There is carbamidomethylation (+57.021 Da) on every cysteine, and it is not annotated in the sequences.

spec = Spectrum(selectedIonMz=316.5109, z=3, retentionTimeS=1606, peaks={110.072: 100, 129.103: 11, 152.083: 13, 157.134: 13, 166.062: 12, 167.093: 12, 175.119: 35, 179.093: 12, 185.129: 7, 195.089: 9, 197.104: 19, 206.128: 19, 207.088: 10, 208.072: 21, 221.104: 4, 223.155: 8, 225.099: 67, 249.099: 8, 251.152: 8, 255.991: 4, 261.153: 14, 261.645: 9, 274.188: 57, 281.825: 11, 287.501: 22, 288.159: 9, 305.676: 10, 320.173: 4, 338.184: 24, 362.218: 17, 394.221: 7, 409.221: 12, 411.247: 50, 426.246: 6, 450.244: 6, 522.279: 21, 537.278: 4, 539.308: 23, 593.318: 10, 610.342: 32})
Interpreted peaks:
110.072 imm(H)
157.134 int. LA-CO
175.119 y(1)
185.129 int. LA
197.104 a(2)
206.128 y(3)++
207.088 b(2)-H2O
223.155 int. HL-CO
225.099 b(2)
251.152 int. HL
261.645 y(4)-NH3++
274.188 y(2)
287.501 y(7)+++
305.676 y(5)++
320.173 b(3)-H2O
338.184 b(3)
362.218 y(6)++
394.221 y(3)-NH3
409.221 b(4)
411.247 y(3)
450.244 int. HLAQ
522.279 y(4)-NH3
537.278 b(5)
539.308 y(4)
593.318 y(5)-NH3
610.342 y(5)
First choice: SHLAQHVR
Estimated confidence: 99%
Modified residues: none
Elemental formula: C40H66N16O11
Explained intensity: 80%
Bond coverage: 7 of 7
Protein match: Zinc finger and SCAN domain-containing protein 26 (ZSCAN26, Q16670)
Residues: 435-442
Taxon: Homo sapiens
Measured neutral mass: 946.511 Da
Residues the ladder does not order: none

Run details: The sample derives from Homo sapiens. Method used for fragmentation: HCD.